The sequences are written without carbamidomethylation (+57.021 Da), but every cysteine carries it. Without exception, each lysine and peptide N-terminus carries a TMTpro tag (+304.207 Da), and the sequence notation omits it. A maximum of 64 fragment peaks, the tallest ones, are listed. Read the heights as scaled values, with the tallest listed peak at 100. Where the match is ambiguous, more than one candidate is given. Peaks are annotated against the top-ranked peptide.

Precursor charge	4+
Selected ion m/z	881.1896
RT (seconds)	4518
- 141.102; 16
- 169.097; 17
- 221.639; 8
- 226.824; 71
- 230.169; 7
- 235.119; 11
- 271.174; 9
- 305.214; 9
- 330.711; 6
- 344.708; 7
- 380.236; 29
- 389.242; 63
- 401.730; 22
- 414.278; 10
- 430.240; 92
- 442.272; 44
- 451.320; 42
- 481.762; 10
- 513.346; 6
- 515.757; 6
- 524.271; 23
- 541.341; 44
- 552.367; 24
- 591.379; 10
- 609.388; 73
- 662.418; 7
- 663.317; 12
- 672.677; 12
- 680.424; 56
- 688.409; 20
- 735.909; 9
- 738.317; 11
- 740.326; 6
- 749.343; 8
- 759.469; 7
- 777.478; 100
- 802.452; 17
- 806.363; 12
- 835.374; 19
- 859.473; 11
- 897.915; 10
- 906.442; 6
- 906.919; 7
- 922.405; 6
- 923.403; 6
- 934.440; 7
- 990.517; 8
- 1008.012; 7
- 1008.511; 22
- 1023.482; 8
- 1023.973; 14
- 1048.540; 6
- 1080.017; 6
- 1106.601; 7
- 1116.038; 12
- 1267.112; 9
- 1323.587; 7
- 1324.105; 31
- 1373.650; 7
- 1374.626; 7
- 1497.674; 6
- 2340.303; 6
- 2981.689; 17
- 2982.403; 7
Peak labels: y1+ +K at 451.320; y2+ +T at 552.367; y3+ +G at 609.388; y4+ +A at 680.424; y5+ +P at 777.478; y5++ at 389.242; y8+ +DDV at 1106.601; b1+ +H at 442.272; b1++ at 221.639; b2+ +V at 541.341; b2++ at 271.174; b3+ +F at 688.409; b3++ at 344.708; b4+ +N at 802.452; b4++ at 401.730; b5+ +G at 859.473; b5++ at 430.240; b6+ +M at 990.517; b7++ +G at 524.271; b9++ +YD at 663.317; b11+ +GD at 1497.674; b11++ at 749.343; b12++ +N at 806.363; b16++ at 1023.482; b17++ +L at 1080.017; y3-H2O+ at 591.379; y4-H2O+ at 662.418; y5-H2O+ at 759.469; y5-H2O++ at 380.236; b7-NH3++ at 515.757; b14-NH3++ at 897.915; a1+ at 414.278; a2+ at 513.346; int PA-CO at 141.102; int PA at 169.097; int PH at 235.119; cleaved tag at 305.214
ID: HVFNGMGYDGDNISPHLAWDDVPAGTK
Match probability: 0.99
PTMs: only the fixed ones
Calculated mass: 3520.7331 Da
Precursor error: -1.1 ppm
Matched intensity: 72%
Bond coverage: 18 of 26
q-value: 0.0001
Neutral mass: 3520.729 Da

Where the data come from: Digestion of the proteins employed trypsin. These spectra were measured on Orbitrap Fusion Lumos.